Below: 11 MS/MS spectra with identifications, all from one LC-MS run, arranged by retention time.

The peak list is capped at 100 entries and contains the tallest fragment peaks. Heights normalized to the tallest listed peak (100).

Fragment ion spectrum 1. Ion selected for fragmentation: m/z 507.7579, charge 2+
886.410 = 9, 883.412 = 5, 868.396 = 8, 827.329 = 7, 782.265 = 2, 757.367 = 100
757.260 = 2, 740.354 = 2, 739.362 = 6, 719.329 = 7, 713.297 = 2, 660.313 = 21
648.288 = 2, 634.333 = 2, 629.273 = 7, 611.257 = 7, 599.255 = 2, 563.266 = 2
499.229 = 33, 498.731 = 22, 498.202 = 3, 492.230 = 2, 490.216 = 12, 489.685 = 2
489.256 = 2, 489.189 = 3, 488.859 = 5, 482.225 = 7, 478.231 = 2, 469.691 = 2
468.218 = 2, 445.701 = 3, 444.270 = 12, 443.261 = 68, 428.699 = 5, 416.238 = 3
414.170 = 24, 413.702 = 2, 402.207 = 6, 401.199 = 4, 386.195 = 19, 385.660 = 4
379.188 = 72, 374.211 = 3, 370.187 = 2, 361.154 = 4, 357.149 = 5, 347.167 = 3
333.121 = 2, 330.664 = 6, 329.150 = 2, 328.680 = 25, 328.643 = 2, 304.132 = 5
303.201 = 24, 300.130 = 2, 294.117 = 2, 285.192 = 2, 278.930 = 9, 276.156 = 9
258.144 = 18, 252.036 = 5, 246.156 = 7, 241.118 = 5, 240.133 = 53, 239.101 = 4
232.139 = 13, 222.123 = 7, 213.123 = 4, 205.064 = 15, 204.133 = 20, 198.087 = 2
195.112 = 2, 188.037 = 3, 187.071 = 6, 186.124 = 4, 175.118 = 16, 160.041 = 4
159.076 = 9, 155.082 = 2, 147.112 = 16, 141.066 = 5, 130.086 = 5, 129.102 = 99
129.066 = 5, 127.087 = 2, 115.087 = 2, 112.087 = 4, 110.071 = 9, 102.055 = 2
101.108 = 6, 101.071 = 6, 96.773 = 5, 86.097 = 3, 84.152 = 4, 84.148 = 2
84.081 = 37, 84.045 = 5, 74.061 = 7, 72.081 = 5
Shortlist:
* KEPPASEEK: near certain, 99%
Elemental formula: C43H71N11O17
Peak annotations:
84.045: imm E-H2O
84.081: imm K-NH3
101.108: a1
102.055: imm E
129.102: y1-H2O
130.086: y1-NH3
147.112: y1
240.133: b2-H2O
241.118: b2-NH3
258.144: b2
276.156: y2
330.664: y6++
370.187: b7++
379.188: y7++
482.225: internal PPASE
492.230: y4
563.266: y5
660.313: y6
739.362: b7
740.354: y7-NH3
757.367: y7
868.396: b8
886.410: y8

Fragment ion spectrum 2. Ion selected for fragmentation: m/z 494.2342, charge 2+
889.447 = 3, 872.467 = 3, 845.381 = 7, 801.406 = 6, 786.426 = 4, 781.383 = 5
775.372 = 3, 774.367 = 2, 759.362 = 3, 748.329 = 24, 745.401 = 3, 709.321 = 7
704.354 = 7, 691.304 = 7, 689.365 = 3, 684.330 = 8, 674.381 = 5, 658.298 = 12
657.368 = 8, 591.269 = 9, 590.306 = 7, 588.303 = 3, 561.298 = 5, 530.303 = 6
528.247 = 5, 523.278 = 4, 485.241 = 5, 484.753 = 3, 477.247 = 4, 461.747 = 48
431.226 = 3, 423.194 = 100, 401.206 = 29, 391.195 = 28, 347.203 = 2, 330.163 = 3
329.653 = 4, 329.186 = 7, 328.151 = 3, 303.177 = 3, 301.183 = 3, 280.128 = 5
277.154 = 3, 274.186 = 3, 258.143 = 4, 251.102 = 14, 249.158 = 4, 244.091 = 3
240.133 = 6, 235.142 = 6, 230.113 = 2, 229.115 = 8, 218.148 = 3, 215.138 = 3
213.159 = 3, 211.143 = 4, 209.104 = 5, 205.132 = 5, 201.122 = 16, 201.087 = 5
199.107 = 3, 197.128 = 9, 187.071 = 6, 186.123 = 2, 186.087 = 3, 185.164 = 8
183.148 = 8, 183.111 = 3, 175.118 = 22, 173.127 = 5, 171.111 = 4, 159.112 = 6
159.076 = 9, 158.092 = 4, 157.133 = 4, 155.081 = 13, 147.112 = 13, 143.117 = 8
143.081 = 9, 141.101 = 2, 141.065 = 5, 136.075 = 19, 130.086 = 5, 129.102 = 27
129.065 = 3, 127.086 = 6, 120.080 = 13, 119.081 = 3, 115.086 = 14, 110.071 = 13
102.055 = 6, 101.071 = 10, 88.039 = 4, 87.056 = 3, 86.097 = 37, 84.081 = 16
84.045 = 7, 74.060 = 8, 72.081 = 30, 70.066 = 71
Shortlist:
* AAPGYYM[+15.9949]AK: near certain, 99%
Elemental formula: C45H66N10O13S
Peak annotations:
70.066: imm P
84.081: imm K-NH3
115.086: a2
129.102: y1-H2O
130.086: y1-NH3
136.075: imm Y
143.081: b2
147.112: y1
201.122: y2-NH3
218.148: y2
240.133: b3
301.183: y3-CH4SO
391.195: y7-CH4SO++
423.194: y7++
528.247: y4
684.330: y6-CH4SO
691.304: y5
748.329: y6
781.383: y7-CH4SO
845.381: y7

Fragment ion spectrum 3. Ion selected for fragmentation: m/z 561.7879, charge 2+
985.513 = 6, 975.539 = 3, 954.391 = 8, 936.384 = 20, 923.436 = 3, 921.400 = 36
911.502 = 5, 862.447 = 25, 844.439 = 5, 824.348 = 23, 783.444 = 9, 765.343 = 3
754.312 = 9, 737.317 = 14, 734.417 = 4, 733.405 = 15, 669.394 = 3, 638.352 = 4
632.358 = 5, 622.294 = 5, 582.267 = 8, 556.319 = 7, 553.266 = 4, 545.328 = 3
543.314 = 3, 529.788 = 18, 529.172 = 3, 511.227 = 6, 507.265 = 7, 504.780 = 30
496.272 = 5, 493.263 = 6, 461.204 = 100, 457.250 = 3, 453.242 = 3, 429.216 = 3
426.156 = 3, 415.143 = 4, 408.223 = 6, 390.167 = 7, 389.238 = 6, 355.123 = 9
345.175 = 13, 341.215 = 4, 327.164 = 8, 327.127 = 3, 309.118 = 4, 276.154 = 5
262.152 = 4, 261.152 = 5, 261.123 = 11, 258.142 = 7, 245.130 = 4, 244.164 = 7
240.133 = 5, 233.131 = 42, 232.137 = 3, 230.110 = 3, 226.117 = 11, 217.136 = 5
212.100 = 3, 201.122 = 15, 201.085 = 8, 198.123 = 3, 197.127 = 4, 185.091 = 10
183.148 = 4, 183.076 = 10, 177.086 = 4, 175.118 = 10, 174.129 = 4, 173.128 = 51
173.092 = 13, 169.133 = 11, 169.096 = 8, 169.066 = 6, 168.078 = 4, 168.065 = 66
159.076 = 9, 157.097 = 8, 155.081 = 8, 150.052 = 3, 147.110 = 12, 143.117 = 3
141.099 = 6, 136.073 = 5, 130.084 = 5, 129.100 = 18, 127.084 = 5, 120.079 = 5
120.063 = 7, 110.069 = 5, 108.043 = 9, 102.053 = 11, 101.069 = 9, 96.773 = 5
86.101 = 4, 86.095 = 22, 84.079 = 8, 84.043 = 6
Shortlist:
* M[+15.9949]IETSGVIEK: near certain, 99%
Elemental formula: C47H83N11O18S
Peak annotations:
84.043: imm E-H2O
84.079: imm K-NH3
86.095: imm L/I
102.053: imm E
129.100: y1-H2O
130.084: y1-NH3
147.110: y1
197.127: b2-CH4SO
233.131: a2
258.142: y2-H2O
261.123: b2
276.154: y2
389.238: y3
390.167: b3
529.788: prec-CH4SO++
545.328: y5
632.358: y6
733.405: y7
844.439: y8-H2O
862.447: y8
975.539: y9

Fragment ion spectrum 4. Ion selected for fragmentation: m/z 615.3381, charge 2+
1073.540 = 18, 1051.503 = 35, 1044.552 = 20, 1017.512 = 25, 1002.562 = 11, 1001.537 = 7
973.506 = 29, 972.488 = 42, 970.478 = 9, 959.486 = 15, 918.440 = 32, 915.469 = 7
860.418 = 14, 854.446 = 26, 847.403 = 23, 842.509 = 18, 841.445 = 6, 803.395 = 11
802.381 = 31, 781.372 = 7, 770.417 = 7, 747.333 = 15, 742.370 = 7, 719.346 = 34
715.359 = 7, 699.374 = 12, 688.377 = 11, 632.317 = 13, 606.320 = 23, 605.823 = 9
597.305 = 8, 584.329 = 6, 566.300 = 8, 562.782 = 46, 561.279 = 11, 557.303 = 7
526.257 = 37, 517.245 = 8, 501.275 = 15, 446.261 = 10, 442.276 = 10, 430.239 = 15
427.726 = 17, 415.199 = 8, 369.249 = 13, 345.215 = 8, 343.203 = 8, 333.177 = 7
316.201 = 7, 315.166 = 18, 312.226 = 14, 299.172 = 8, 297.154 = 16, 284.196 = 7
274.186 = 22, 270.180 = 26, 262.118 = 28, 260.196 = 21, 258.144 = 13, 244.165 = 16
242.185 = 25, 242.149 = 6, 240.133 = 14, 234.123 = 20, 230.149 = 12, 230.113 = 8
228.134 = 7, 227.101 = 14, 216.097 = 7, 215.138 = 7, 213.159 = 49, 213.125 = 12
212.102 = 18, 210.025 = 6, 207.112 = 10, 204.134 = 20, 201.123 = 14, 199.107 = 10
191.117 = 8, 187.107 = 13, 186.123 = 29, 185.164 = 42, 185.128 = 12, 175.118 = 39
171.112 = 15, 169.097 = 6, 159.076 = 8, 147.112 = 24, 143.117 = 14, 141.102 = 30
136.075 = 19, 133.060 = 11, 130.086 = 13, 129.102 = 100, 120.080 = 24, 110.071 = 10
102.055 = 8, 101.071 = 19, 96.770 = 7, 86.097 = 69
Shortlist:
* LVVAQSAMSPAR: near certain, 99%
Elemental formula: C52H92N16O16S
Peak annotations:
86.097: imm L/I
101.071: imm Q
175.118: y1
185.164: a2
213.159: b2
270.180: internal VVA
299.172: internal VAQ
312.226: b3
343.203: y3
415.199: y8-H2O++
430.239: y4
561.279: y5
632.317: y6
719.346: y7
847.403: y8
918.440: y9
1017.512: y10

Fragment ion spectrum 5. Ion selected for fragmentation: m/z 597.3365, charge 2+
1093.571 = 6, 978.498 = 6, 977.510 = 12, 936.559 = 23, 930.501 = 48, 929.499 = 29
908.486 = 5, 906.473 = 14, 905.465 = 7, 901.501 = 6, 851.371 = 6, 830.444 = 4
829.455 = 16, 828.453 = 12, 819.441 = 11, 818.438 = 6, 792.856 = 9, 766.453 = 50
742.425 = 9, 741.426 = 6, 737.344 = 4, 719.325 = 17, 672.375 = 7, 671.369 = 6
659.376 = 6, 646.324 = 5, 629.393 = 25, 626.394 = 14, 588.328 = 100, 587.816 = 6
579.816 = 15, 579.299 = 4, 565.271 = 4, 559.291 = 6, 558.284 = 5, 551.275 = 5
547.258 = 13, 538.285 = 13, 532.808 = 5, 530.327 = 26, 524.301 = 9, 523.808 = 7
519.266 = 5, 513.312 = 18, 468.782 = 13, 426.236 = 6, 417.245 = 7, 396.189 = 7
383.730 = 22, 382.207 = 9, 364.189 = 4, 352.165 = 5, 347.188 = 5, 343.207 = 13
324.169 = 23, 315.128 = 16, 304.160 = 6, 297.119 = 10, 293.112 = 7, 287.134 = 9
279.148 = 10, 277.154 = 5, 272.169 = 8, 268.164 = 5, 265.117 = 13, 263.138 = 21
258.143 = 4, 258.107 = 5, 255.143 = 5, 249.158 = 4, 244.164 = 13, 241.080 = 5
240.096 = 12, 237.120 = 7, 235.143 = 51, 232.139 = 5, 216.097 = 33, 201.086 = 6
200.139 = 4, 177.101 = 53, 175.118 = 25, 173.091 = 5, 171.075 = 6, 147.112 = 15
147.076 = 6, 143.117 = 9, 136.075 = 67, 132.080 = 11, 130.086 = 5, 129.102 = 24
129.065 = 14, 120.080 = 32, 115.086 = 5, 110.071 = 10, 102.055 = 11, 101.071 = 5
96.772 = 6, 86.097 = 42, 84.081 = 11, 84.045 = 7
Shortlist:
* EQGIHVLLER: near certain, 99%
Elemental formula: C52H88N16O16
Peak annotations:
84.045: imm E-H2O
86.097: imm L/I
101.071: imm Q
102.055: a1
110.071: imm H
175.118: y1
240.096: b2-H2O
241.080: b2-NH3
258.107: b2
287.134: a3
297.119: b3-H2O
304.160: y2
315.128: b3
383.730: y6++
417.245: y3
468.782: y8++
523.808: y9-H2O++
524.301: y9-NH3++
530.327: y4
532.808: y9++
547.258: b5-H2O
565.271: b5
588.328: prec-H2O++
629.393: y5
646.324: b6-H2O
766.453: y6
936.559: y8

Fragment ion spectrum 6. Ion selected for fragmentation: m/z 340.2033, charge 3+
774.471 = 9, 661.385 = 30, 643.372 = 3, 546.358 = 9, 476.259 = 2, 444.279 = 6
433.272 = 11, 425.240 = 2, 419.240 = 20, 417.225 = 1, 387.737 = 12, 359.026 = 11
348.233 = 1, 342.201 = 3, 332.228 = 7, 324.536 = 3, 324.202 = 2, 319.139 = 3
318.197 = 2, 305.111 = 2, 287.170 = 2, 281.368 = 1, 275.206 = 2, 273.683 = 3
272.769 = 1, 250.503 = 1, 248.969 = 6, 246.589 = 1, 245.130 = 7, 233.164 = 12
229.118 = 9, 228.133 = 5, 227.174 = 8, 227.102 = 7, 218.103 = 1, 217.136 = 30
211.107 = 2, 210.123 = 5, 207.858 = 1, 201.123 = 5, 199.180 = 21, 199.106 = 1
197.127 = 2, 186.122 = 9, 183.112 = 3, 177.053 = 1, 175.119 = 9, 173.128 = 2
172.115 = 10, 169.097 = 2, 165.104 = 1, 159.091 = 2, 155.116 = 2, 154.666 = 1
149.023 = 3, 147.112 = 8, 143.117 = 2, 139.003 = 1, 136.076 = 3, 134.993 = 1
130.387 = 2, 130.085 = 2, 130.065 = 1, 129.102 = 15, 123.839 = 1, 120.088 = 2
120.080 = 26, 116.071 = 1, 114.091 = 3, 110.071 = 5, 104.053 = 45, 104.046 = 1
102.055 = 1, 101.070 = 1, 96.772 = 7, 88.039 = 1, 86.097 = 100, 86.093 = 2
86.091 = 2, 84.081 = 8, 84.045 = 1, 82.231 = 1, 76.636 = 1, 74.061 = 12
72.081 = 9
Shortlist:
* MLLDLTGKK: near certain, 99%
Elemental formula: C45H83N11O13S
Peak annotations:
74.061: y1++
84.081: imm K-NH3
86.097: imm L/I
88.039: imm D
104.053: imm M
129.102: y1-H2O
130.085: y1-NH3
147.112: y1
186.122: internal GK
199.180: internal LL-CO
201.123: internal LD-CO
217.136: a2
227.174: internal LL
229.118: internal LD
245.130: b2
273.683: y5++
275.206: y2
287.170: internal TGK
332.228: y3
342.201: internal LLD
387.737: y7++
433.272: y4
444.279: y8++
546.358: y5
643.372: y6-H2O
661.385: y6
774.471: y7

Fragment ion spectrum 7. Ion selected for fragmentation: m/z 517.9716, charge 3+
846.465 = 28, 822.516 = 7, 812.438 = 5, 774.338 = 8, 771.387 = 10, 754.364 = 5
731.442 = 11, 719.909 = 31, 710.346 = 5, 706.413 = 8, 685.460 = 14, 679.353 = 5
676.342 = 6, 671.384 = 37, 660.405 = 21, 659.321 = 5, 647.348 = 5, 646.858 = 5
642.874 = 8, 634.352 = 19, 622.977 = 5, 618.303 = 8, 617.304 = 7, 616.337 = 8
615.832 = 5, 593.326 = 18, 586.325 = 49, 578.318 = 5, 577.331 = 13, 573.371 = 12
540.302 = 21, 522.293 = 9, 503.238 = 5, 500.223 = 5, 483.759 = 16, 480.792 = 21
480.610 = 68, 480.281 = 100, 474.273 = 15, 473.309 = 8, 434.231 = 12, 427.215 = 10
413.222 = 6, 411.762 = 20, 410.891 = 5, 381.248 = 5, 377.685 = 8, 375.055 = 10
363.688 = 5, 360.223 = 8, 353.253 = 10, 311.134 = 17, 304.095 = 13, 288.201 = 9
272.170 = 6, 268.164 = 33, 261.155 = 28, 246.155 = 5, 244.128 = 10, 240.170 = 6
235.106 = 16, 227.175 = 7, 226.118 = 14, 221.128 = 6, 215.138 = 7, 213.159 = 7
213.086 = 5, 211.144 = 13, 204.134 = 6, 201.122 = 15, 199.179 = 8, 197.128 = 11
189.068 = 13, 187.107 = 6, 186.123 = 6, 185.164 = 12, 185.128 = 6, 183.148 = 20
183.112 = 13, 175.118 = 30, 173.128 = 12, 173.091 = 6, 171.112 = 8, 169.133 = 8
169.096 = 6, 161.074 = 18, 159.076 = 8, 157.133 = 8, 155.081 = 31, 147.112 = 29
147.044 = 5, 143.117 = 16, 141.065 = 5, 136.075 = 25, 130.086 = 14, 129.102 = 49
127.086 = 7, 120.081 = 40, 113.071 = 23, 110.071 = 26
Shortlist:
* LPGLPDHHVLLVNK: near certain, 99%
Elemental formula: C72H118N20O18
Peak annotations:
110.071: imm H
129.102: y1-H2O
130.086: y1-NH3
147.112: y1
183.148: a2
211.144: b2
240.170: a3
244.128: y2-NH3
261.155: y2
268.164: b3
353.253: a4
360.223: y3
381.248: b4
411.762: y7++
473.309: y4
483.759: b9++
540.302: b10++
577.331: y10-H2O++
586.325: y10++
593.326: b6
617.304: internal PGLPDH
642.874: y11++
671.384: y12++
685.460: y6
719.909: y13++
822.516: y7

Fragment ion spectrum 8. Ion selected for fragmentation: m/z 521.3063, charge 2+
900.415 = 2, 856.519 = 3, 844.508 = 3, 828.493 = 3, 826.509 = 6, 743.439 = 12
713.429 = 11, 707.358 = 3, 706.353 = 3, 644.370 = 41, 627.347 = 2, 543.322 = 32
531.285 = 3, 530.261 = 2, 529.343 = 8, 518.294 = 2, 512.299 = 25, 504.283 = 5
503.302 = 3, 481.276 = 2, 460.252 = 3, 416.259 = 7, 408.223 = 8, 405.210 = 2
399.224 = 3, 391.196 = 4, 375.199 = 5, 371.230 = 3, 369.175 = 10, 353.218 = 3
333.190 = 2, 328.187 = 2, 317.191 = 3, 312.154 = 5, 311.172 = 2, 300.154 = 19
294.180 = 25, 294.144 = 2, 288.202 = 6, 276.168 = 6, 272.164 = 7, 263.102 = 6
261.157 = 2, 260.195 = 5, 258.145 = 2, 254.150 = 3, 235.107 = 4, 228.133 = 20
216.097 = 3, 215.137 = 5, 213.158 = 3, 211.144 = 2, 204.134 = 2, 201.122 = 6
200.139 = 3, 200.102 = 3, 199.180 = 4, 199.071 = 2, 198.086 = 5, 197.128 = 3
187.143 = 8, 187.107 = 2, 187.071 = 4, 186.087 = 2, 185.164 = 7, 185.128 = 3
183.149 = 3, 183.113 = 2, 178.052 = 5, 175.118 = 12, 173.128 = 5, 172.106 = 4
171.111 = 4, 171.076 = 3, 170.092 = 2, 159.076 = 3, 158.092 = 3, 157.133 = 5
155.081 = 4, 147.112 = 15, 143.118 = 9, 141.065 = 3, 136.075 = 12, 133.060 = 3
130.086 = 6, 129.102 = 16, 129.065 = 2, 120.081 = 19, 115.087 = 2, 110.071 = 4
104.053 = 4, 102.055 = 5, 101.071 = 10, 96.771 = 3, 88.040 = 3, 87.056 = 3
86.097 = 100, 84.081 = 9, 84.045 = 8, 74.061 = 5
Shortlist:
* QSLGLPLTGR: near certain, 98%
Elemental formula: C45H80N14O14
Peak annotations:
74.061: imm T
84.045: imm Q-NH3
86.097: imm L/I
101.071: a1
158.092: y1-NH3
175.118: y1
198.086: b2-H2O
199.071: b2-NH3
216.097: b2
258.145: internal SLG
272.164: y5++
311.172: b3-H2O
312.154: b3-NH3
333.190: y3
369.175: b4-NH3
371.230: internal SLGL
481.276: b5-H2O
512.299: prec-H2O++
543.322: y5
713.429: y7
826.509: y8

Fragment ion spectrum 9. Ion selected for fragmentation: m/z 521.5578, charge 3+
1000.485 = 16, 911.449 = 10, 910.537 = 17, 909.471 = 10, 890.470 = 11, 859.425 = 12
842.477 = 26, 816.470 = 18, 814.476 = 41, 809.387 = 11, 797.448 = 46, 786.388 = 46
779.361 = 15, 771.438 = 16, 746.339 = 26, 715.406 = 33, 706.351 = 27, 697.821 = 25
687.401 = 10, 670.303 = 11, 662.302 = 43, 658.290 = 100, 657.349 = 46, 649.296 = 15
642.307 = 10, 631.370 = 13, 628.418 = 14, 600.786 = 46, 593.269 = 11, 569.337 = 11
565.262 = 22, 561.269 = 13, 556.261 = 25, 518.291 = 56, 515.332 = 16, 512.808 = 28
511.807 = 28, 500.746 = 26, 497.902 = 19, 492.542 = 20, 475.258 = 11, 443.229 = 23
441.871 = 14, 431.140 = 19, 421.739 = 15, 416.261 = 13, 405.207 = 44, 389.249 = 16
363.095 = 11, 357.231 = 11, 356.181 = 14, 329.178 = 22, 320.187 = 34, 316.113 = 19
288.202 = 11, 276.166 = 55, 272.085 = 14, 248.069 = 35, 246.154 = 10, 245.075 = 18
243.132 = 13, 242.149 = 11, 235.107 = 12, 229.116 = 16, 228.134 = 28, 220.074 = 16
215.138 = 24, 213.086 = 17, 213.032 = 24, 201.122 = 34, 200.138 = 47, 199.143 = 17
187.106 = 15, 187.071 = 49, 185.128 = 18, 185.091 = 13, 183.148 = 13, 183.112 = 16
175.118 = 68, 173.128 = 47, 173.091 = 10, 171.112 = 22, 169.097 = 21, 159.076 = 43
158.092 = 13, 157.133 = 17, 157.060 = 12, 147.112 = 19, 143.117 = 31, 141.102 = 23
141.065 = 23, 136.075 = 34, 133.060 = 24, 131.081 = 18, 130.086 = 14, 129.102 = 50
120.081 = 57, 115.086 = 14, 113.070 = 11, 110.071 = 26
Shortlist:
* SC[+57.0215]DAEDVEHMLTR: near certain, 99%
Elemental formula: C61H99N19O25S2
Peak annotations:
110.071: imm H
158.092: y1-NH3
175.118: y1
220.074: a2
248.069: b2
276.166: y2
316.113: internal DAE
329.178: y5++
363.095: b3
389.249: y3
431.140: internal DAED
443.229: y7++
492.542: y12+++
500.746: y8++
556.261: y9-H2O++
565.262: y9++
600.786: y10++
649.296: y11-H2O++
657.349: y5
786.388: y6
1000.485: y8

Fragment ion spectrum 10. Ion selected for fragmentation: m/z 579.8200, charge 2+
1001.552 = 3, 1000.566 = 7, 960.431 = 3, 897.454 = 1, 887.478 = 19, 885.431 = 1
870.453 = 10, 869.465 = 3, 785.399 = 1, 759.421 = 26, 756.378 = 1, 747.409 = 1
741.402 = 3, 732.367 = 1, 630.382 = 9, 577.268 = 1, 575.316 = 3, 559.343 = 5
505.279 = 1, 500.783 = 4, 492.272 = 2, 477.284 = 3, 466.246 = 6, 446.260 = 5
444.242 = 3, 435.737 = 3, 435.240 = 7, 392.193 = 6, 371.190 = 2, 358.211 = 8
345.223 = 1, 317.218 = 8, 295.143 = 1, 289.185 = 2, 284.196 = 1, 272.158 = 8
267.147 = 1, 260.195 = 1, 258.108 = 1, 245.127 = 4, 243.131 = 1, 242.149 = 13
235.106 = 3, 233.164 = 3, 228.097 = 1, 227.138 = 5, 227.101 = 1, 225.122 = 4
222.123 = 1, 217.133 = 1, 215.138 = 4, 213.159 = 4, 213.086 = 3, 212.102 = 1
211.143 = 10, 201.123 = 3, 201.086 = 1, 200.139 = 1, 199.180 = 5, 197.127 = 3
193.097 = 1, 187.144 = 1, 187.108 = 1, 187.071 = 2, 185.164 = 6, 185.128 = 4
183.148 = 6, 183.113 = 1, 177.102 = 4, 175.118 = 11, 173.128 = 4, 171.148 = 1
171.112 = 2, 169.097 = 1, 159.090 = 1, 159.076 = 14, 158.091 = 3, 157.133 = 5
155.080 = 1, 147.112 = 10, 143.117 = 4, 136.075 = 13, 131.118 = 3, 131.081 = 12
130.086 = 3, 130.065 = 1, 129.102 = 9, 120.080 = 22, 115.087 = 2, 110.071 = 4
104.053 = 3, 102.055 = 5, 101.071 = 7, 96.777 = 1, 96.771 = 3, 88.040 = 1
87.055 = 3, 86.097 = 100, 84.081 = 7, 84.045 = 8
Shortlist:
* SALQEALEGLK: near certain, 99%
Elemental formula: C50H87N13O18
Peak annotations:
84.045: imm E-H2O
84.081: imm K-NH3
86.097: imm L/I
101.071: imm Q
102.055: imm E
129.102: y1-H2O
130.086: y1-NH3
131.081: a2
143.117: internal GL-CO
147.112: y1
157.133: internal AL-CO
159.076: b2
171.112: internal GL
185.128: internal AL
187.071: internal EG
201.086: internal EA
215.138: internal LE-CO
225.122: internal LE-H2O
242.149: internal LQ
243.131: internal LE
258.108: internal QE
260.195: y2
272.158: b3
317.218: y3
371.190: internal LQE
435.240: y8-H2O++
435.737: y8-NH3++
444.242: y8++
446.260: y4
492.272: y9-NH3++
500.783: y9++
559.343: y5
630.382: y6
741.402: y7-H2O
759.421: y7
869.465: y8-H2O
870.453: y8-NH3
887.478: y8
1000.566: y9

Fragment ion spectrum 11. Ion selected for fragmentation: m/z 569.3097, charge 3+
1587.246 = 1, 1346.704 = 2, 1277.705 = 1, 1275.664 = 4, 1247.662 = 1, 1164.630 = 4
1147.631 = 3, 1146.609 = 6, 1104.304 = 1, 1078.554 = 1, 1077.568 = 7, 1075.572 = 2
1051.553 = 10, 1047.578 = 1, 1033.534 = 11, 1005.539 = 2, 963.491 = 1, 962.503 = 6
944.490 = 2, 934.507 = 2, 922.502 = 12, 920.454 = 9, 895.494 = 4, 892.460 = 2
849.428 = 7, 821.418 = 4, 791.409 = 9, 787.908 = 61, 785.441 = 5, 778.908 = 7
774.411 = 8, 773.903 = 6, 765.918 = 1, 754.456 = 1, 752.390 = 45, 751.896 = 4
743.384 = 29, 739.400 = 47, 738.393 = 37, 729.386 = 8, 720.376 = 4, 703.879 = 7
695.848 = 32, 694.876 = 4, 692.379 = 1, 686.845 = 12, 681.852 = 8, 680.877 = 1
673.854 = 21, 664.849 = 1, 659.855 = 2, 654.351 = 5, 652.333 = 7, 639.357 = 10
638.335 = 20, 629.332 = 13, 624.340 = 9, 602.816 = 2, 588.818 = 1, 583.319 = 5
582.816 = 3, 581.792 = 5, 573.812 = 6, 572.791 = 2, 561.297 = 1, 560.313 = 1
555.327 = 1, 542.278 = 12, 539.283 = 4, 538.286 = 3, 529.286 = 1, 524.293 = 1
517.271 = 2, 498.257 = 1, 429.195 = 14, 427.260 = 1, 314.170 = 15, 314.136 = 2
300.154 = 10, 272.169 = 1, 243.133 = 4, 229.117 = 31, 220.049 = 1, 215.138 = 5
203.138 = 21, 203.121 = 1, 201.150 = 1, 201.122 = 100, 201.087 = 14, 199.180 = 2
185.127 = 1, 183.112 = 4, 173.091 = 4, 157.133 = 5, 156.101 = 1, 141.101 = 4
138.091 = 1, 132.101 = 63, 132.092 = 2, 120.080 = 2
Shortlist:
* DLAELIEHRPESLAL: near certain, 99%
Elemental formula: C75H124N20O25
Peak annotations:
132.101: y1
173.091: internal AE-CO
185.127: y2-H2O
201.087: internal AE
201.122: a2
203.138: y2
215.138: internal EL-CO
229.117: b2
243.133: internal EL
300.154: b3
314.170: internal LAE
429.195: b4
498.257: internal PESLA
517.271: y9-H2O++
539.283: b9++
542.278: b5
573.812: y10-H2O++
582.816: y10++
639.357: y11++
652.333: b11++
686.845: b12-H2O++
694.876: y12-H2O++
695.848: b12++
703.879: y12++
739.400: y13++
743.384: b13-H2O++
752.390: b13++
778.908: b14-H2O++
785.441: y7
787.908: b14++
922.502: y8
1033.534: y9-H2O
1051.553: y9
1077.568: b9
1146.609: y10-H2O
1164.630: y10
1277.705: y11

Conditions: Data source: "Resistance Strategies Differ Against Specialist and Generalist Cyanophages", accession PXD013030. The sample: organism: Synechococcus; treatment: cyanophage infection. The peptides result from digestion with trypsin. Run on Q Exactive, fragmented with HCD.